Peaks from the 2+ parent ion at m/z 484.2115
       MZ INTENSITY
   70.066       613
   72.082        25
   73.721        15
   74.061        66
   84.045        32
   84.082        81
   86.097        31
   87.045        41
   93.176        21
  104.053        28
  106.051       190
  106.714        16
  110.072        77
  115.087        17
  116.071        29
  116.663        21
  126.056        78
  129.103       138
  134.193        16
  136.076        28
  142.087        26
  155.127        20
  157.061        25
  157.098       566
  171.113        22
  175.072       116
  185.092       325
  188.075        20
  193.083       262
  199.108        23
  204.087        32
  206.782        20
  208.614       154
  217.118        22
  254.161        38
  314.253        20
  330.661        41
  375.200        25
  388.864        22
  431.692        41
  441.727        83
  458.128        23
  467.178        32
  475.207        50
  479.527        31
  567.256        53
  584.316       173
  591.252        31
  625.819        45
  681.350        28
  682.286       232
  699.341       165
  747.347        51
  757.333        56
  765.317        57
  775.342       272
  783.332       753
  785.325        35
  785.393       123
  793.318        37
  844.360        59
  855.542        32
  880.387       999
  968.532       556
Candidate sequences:
1. SPTDRSMSS	very high, 99%
Modified residues: none | Molecular formula: C36H62N12O17S | Calculated monoisotopic mass: 966.4077 Da | Intensity explained: 66% | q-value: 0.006 | Source protein: Mediator of RNA polymerase II transcription subunit 24 (MED24, O75448) | Residues: 873-881 | Measured neutral mass: 966.408 Da | Order not fixed by the main ion series: R5-M7
Assigned peaks:
70.066	immonium P
74.061	immonium T
104.053	immonium M
106.051	y1
157.098	a2
171.113	int(PT-28)
175.072	y2-18
185.092	b2
193.083	y2
199.108	int(PT)
431.692	b8^2
475.207	prec-18^2
567.256	y5
682.286	y6
747.347	a7
757.333	b7-18
765.317	y7-18
775.342	b7
783.332	y7
844.360	b8-18
880.387	y8

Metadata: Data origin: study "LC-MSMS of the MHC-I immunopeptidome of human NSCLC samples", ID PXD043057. Organism(s): Homo sapiens. Recorded for this sample: material: lung tumor tissue; clinical group: non-small cell lung carcinoma; extract: MHC class I immunoprecipitation (W6/32), eluted peptides. Sample preparation did not include digestion with a protease. Analysis was carried out on orbitrap.